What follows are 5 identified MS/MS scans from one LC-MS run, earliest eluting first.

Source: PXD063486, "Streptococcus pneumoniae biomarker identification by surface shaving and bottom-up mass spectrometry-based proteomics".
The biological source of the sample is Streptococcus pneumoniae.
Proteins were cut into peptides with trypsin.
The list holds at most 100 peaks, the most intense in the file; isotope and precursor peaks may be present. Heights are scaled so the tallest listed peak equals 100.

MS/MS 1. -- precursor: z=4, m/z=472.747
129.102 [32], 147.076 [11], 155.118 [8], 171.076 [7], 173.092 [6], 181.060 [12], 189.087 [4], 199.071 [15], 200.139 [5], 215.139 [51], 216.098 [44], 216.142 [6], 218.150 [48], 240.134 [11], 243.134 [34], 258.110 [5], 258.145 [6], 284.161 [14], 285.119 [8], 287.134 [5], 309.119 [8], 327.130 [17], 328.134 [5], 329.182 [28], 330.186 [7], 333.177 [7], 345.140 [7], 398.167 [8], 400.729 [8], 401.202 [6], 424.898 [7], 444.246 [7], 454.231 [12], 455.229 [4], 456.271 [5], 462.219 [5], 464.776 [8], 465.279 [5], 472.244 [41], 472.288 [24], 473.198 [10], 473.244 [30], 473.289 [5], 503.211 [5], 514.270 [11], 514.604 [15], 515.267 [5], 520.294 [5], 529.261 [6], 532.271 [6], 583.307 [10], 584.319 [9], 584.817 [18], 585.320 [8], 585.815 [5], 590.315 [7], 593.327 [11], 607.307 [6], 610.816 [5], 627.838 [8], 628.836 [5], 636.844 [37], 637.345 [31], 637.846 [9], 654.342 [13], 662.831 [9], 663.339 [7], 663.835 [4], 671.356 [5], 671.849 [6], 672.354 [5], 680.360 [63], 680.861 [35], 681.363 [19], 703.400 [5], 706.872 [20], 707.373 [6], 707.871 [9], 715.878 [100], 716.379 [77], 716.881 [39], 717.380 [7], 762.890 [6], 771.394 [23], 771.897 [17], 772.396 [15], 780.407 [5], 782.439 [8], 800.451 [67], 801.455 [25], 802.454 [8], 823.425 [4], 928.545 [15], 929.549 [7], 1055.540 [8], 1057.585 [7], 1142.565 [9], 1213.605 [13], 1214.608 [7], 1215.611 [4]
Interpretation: IESQASSQEKPLKEDAK (0.99)
Peak assignments: 218.150 is y2 | 333.177 is y3 | 462.219 is y4 | 590.315 is y5 | 703.400 is y6 | 800.451 is y7 | 400.729 is y7++ | 928.545 is y8 | 464.776 is y8++ | 1057.585 is y9 | 593.327 is y10++ | 636.844 is y11++ | 424.898 is y11+++ | 680.360 is y12++ | 715.878 is y13++ | 823.425 is y15++ | 243.134 is b2 | 529.261 is b5 | 129.102 is y1-H2O | 200.139 is y2-H2O | 782.439 is y7-H2O | 520.294 is y9-H2O++ | 584.319 is y10-H2O++ | 584.817 is y10-NH3++ | 627.838 is y11-H2O++ | 671.356 is y12-H2O++ | 671.849 is y12-NH3++ | 706.872 is y13-H2O++ | 771.394 is y14-NH3++ | 215.139 is a2 | 216.098 is internal SQ | 240.134 is internal EK-H2O | 258.110 is internal QE | 258.145 is internal EK | 287.134 is internal SQA | 327.130 is internal ESQ-H2O | 345.140 is internal ESQ | 583.307 is internal PLKED | 654.342 is internal PLKEDA | 216.142 is a2 13C | 328.134 is internal ESQ-H2O 13C | 465.279 is y8++ 13C | 585.320 is y10-NH3++ 13C | 637.345 is y11++ 13C | 637.846 is y11++ 13C2 | 672.354 is y12-NH3++ 13C | 680.861 is y12++ 13C | 681.363 is y12++ 13C2 | 707.373 is y13-H2O++ 13C | 707.871 is y13-H2O++ 13C2 | 716.379 is y13++ 13C | 716.881 is y13++ 13C2 | 717.380 is y13++ 13C3 | 771.897 is y14-NH3++ 13C | 772.396 is y14-NH3++ 13C2 | 801.455 is y7 13C | 802.454 is y7 13C2 | 929.549 is y8 13C

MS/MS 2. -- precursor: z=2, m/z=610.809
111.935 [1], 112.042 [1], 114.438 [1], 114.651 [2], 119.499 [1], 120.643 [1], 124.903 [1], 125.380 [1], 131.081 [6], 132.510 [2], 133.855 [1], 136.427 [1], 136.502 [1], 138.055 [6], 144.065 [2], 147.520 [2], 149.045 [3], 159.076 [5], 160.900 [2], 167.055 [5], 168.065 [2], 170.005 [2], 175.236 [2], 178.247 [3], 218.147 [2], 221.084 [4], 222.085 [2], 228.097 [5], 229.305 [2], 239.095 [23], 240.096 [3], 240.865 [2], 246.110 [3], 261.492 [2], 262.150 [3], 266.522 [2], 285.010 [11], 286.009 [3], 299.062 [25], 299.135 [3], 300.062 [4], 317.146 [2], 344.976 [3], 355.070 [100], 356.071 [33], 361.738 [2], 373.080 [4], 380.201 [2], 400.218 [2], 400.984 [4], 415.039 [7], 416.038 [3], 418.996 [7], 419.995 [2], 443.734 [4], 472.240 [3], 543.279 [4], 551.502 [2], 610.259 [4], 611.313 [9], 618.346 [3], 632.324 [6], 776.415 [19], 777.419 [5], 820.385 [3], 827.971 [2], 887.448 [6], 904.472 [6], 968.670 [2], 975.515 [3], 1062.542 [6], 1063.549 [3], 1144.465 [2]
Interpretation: SASAQGTTQELK (0.90)
Peak assignments: 618.346 is y5 | 776.415 is y7 | 904.472 is y8 | 975.515 is y9 | 1062.542 is y10 | 159.076 is b2 | 246.110 is b3 | 317.146 is b4 | 380.201 is y7-NH3++ | 887.448 is y8-NH3 | 443.734 is y8-H2O++ | 228.097 is b3-H2O | 299.135 is b4-H2O | 131.081 is a2 | 472.240 is internal TQEL | 777.419 is y7 13C | 1063.549 is y10 13C

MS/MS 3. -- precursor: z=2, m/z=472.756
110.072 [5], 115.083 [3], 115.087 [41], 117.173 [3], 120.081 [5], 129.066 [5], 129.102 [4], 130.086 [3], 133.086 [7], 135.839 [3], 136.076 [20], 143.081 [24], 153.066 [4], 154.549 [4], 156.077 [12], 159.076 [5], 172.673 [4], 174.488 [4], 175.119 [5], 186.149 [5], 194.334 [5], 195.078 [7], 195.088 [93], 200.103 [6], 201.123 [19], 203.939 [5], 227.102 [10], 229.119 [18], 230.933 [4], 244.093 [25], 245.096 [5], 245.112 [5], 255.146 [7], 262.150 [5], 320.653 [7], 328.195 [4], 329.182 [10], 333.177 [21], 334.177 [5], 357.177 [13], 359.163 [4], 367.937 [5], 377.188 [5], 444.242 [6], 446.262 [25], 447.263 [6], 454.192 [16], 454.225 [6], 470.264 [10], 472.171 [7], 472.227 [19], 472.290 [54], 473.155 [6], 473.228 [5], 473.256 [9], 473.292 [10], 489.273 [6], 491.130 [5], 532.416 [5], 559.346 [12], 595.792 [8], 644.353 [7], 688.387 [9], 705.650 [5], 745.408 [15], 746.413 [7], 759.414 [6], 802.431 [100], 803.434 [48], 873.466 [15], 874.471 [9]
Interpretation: AAGGEILGEK (0.99)
Peak assignments: 333.177 is y3 | 446.262 is y4 | 559.346 is y5 | 688.387 is y6 | 745.408 is y7 | 802.431 is y8 | 873.466 is y9 | 143.081 is b2 | 200.103 is b3 | 129.102 is y1-H2O | 130.086 is y1-NH3 | 115.087 is a2 | 244.093 is internal GGE | 357.177 is internal GGEI | 245.096 is internal GGE 13C | 334.177 is y3 13C | 447.263 is y4 13C | 746.413 is y7 13C | 803.434 is y8 13C | 874.471 is y9 13C

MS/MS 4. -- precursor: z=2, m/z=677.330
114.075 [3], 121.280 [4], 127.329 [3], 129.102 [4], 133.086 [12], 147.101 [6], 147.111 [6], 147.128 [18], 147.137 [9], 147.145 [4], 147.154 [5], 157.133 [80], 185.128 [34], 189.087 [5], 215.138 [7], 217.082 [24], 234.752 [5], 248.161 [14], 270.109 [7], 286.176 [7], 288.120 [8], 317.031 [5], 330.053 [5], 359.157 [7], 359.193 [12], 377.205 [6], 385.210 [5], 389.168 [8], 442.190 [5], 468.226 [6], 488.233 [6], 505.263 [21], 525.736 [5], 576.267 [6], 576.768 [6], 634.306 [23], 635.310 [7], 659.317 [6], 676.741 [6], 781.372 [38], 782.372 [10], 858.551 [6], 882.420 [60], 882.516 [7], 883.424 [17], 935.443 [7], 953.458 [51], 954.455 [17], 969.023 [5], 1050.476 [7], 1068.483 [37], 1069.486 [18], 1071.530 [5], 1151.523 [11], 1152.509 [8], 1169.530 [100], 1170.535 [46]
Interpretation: AITDATFEQETK (0.99)
Peak assignments: 147.111 is y1 | 248.161 is y2 | 377.205 is y3 | 505.263 is y4 | 634.306 is y5 | 781.372 is y6 | 882.420 is y7 | 953.458 is y8 | 1068.483 is y9 | 1169.530 is y10 | 185.128 is b2 | 286.176 is b3 | 129.102 is y1-H2O | 359.193 is y3-H2O | 488.233 is y4-NH3 | 935.443 is y8-H2O | 468.226 is y8-H2O++ | 1050.476 is y9-H2O | 525.736 is y9-H2O++ | 1151.523 is y10-H2O | 1152.509 is y10-NH3 | 576.267 is y10-H2O++ | 157.133 is a2 | 189.087 is internal TD-CO | 215.138 is internal IT | 217.082 is internal TD | 270.109 is internal TDA-H2O | 288.120 is internal TDA | 359.157 is internal QET | 389.168 is internal TDAT | 576.768 is y10-H2O++ 13C | 635.310 is y5 13C | 782.372 is y6 13C | 883.424 is y7 13C | 954.455 is y8 13C | 1069.486 is y9 13C | 1170.535 is y10 13C

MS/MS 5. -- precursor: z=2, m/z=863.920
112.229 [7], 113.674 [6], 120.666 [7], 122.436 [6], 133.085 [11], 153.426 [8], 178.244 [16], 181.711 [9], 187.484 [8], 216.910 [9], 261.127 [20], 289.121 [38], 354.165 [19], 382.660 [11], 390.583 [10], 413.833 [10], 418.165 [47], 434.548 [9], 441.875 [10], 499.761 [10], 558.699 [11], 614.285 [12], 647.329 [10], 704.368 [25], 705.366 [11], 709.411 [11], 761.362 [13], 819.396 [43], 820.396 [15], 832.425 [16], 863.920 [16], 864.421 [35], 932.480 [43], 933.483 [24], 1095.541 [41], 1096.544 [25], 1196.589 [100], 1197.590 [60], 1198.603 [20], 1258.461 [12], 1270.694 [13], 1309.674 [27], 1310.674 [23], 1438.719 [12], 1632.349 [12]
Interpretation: (ac)-M(ox)IEVTYIDASKNER (0.90)
Peak assignments: 704.368 is y6 | 819.396 is y7 | 932.480 is y8 | 1095.541 is y9 | 1196.589 is y10 | 614.285 is b5-H2O | 863.920 is precursor++ | 705.366 is y6 13C | 820.396 is y7 13C | 933.483 is y8 13C | 1096.544 is y9 13C | 1197.590 is y10 13C | 1198.603 is y10 13C2